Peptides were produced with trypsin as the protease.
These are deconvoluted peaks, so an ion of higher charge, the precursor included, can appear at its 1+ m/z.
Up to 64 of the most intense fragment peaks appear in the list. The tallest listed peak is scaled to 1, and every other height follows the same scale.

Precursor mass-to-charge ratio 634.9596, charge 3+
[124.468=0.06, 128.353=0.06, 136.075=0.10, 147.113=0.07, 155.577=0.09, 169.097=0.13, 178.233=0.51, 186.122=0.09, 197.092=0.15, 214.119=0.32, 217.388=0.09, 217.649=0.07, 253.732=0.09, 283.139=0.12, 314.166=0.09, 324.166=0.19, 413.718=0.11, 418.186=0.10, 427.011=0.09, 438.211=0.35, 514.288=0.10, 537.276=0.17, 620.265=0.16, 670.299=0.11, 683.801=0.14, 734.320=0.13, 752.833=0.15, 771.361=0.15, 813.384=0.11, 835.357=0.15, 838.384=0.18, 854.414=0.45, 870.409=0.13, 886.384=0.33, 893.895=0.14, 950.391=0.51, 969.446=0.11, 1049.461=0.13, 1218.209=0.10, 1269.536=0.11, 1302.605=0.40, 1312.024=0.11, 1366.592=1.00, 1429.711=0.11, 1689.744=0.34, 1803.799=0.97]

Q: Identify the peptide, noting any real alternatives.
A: VNSVHPGYVDTDM(+15.99)TSHK
Posterior probability: 99%
Close rivals: none in contention

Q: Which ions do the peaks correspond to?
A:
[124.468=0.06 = none, 128.353=0.06 = none, 136.075=0.10 = imm Y, 147.113=0.07 = y1, 155.577=0.09 = none, 169.097=0.13 = none, 178.233=0.51 = none, 186.122=0.09 = a2, 197.092=0.15 = b2-NH3, 214.119=0.32 = b2, 217.388=0.09 = none, 217.649=0.07 = none, 253.732=0.09 = none, 283.139=0.12 = b3-H2O, 314.166=0.09 = none, 324.166=0.19 = internal SVH, 413.718=0.11 = none, 418.186=0.10 = y7++, 427.011=0.09 = none, 438.211=0.35 = internal NSVH, 514.288=0.10 = none, 537.276=0.17 = b5, 620.265=0.16 = none, 670.299=0.11 = none, 683.801=0.14 = y12++, 734.320=0.13 = y6, 752.833=0.15 = none, 771.361=0.15 = y7-CH4SO, 813.384=0.11 = none, 835.357=0.15 = y7, 838.384=0.18 = none, 854.414=0.45 = b8, 870.409=0.13 = none, 886.384=0.33 = y8-CH4SO, 893.895=0.14 = y16-NH3++, 950.391=0.51 = y8, 969.446=0.11 = none, 1049.461=0.13 = y9, 1218.209=0.10 = none, 1269.536=0.11 = y11, 1302.605=0.40 = none, 1312.024=0.11 = none, 1366.592=1.00 = y12, 1429.711=0.11 = none, 1689.744=0.34 = y15, 1803.799=0.97 = y16]

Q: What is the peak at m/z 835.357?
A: m/z 835.357: y7, the last 7 residues (TDMTSHK), charge 1+.